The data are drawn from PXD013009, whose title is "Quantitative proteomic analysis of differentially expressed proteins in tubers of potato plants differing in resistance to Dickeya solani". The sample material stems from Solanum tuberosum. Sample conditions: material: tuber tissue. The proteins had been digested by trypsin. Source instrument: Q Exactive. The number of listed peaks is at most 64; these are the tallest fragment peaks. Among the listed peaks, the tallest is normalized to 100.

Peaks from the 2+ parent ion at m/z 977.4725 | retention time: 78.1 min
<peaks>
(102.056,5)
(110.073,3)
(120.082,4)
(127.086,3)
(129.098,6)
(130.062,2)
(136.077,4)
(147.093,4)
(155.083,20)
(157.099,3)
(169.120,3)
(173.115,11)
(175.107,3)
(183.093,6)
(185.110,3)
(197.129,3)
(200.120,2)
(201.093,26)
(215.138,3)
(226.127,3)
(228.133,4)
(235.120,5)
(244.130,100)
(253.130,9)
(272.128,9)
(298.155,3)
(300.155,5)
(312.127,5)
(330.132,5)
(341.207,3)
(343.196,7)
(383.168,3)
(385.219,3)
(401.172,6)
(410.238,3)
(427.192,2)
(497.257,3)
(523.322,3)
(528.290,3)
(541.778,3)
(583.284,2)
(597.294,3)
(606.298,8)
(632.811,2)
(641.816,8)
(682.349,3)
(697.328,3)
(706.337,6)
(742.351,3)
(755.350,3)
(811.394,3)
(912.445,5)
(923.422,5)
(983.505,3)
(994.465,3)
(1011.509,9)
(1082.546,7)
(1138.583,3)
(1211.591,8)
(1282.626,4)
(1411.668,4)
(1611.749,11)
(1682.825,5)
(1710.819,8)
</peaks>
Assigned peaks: 244.130 [y3 +PGA] | 343.196 [y4 +V] | 385.219 [b3 +LDR] | 682.349 [b6 +PAE] | 811.394 [b7 +E] | 912.445 [b8 +T] | 1011.509 [b9 +V] | 1082.546 [b10 +A] | 541.778 [b10 2+] | 1211.591 [b11 +E] | 606.298 [b11 2+] | 1282.626 [b12 +A] | 641.816 [b12 2+] | 1411.668 [b13 +E] | 706.337 [b13 2+] | 1611.749 [b15 +AE] | 1710.819 [b16 +V] | 497.257 [b9-H2O 2+] | 597.294 [b11-H2O 2+] | 632.811 [b12-H2O 2+] | 697.328 [b13-H2O 2+] | 1682.825 [a16] | 127.086 [internal-PG-CO] | 155.083 [internal-PG] | 197.129 [internal-VP] | 300.155 [internal-VAE] | 330.132 [internal-AEE] | 102.056 [imm(E)]
Peptide: LDRPAEETVAEAEAEVPGA 99%
Mods: none
Elemental formula: C82H132N22O33
Mass error: -1.2 ppm
Backbone bonds with an ion: 11 of 18
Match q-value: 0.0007
Precursor neutral mass: 1952.930 Da